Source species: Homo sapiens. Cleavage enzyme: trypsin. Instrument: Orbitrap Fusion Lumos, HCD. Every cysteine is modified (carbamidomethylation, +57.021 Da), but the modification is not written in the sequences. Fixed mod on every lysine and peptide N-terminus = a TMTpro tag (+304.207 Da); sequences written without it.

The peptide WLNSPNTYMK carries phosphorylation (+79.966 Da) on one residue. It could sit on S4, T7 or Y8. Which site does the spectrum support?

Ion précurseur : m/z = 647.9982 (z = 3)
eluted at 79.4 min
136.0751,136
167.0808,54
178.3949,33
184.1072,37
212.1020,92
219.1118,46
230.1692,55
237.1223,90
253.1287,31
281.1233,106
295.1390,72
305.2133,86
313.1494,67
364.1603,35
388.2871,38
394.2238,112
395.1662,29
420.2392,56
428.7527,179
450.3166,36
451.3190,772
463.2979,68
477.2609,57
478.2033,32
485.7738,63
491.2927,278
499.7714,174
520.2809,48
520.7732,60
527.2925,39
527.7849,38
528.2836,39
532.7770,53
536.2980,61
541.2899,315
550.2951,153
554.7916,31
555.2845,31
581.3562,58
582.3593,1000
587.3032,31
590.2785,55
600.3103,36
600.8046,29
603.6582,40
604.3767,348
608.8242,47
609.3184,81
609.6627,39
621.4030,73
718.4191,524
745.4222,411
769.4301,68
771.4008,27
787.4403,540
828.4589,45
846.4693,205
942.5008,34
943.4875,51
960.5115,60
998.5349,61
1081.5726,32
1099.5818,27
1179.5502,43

Assigned site S4: WLNS(ph)PNTYMK. A modification at S4 accounts for y4 at 846.4693 and y5 at 960.5115, whereas one at T7 does not. y3 at 745.4222, y4 at 846.4693 and y5 at 960.5115 can be explained by S4 but not by Y8.

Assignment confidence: 99%
Fragment annotation: 451.3190 = y1; 582.3593 = y2; 745.4222 = y3; 846.4693 = y4; 960.5115 = y5; 491.2927 = b1; 604.3767 = b2; 718.4191 = b3; 828.4589 = y4-H2O; 942.5008 = y5-H2O; 943.4875 = y5-NH3; 520.2809 = y6-H2O++; 520.7732 = y6-NH3++; 787.4403 = b4-H3PO4; 998.5349 = b6-H3PO4; 1099.5818 = b7-H3PO4; 1179.5502 = b7-H2O; 463.2979 = a1; 184.1072 = internal-PN-CO; 212.1020 = internal-PN; 295.1390 = internal-PNT-H2O; 313.1494 = internal-PNT; 136.0751 = immonium Y; 305.2133 = intact tag